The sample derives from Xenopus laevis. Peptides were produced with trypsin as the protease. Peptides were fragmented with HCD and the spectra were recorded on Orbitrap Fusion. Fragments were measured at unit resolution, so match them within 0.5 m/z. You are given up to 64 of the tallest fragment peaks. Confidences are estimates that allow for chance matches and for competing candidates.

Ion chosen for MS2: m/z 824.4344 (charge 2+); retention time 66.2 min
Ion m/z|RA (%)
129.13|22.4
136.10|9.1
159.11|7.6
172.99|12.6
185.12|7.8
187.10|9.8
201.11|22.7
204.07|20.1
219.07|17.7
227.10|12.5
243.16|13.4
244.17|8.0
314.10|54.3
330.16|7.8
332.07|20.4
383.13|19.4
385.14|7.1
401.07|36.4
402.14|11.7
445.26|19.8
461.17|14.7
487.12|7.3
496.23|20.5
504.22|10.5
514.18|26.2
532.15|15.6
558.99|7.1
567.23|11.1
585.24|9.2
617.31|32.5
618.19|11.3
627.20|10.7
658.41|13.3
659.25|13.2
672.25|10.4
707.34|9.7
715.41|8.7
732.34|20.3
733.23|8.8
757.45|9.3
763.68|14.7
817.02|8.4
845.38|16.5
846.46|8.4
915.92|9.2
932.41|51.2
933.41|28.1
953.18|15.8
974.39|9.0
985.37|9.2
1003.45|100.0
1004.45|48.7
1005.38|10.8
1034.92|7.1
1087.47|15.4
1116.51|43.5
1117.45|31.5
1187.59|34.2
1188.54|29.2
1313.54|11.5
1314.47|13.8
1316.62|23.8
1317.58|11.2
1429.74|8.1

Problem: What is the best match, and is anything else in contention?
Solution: MSIEALASLDGDLKGK (very high, 99%)

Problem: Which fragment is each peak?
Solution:
y10	1003.45
b3-H2O or y3-H2O	314.10
y9	932.41
y10+i	1004.45
y11	1116.51
y12	1187.59
y6	617.31
y11+i	1117.45
y12+i	1188.54
y9+i	933.41
b5-H2O	514.18
y13	1316.62
b2-H2O	201.11
b3 or y3	332.07
y7	732.34
y2	204.07
y4	445.26
b2	219.07
y8	845.38
b5	532.15
b4	461.17
y6+i	618.19
y13+i	1317.58
b6-H2O	627.20
a5	504.22
y2-NH3	187.10
y7+i	733.23
y8+i	846.46
y14	1429.74
y11²⁺	558.99

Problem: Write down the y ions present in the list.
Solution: y2, y4, y6, y7, y8, y9, y10, y11, y12, y13 and y14.